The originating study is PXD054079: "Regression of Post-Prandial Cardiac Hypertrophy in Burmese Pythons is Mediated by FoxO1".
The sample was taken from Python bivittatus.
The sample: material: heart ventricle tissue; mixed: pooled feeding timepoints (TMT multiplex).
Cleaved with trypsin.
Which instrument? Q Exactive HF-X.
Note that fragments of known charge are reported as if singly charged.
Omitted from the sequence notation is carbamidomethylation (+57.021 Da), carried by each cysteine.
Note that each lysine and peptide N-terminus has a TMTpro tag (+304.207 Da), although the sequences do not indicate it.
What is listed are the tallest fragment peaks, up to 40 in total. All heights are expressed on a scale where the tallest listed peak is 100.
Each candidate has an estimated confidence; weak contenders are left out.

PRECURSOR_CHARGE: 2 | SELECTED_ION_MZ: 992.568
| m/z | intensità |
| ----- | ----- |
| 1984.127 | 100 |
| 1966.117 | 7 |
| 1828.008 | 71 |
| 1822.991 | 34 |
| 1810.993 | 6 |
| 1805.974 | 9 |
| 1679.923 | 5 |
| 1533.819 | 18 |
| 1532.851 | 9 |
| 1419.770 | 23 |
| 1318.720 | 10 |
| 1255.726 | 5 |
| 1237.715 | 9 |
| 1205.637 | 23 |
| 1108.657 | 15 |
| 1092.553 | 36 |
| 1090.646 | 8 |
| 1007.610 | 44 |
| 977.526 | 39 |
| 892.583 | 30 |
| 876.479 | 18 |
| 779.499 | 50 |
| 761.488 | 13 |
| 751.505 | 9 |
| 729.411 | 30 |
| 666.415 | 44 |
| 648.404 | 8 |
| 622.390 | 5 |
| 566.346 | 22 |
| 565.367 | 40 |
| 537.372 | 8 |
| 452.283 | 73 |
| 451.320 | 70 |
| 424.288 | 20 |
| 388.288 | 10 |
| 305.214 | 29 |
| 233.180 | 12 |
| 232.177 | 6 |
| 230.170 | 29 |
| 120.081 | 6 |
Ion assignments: 1984.127 prec | 452.283 b1 | 451.320 y1 | 779.499 b4 | 666.415 b3 | 1007.610 b6 | 565.367 b2 | 977.526 y5 | 1092.553 y6 | 729.411 y3 | 892.583 b5 | 305.214 whole tag | 1205.637 y7 | 1419.770 y9 | 566.346 y2 | 424.288 a1 | 1533.819 b10 | 876.479 y4 | 1108.657 b7 | 761.488 b4-H2O | 1318.720 y8 | 1237.715 b8-H2O | 1532.851 y10 | 751.505 a4 | 648.404 b3-H2O | 537.372 a2 | 1090.646 b7-H2O | 120.081 imm(F) | 1255.726 b8
Best candidate: FITLIDTFYDK (prob. 0.99)
Mods: only the fixed ones; Cleavages seen: 10 of 10; Protein: AFG1-like ATPase isoform X1 (AFG1L, A0A9F2QU11); Protein positions: 377-387; Order not shown by the fragments: none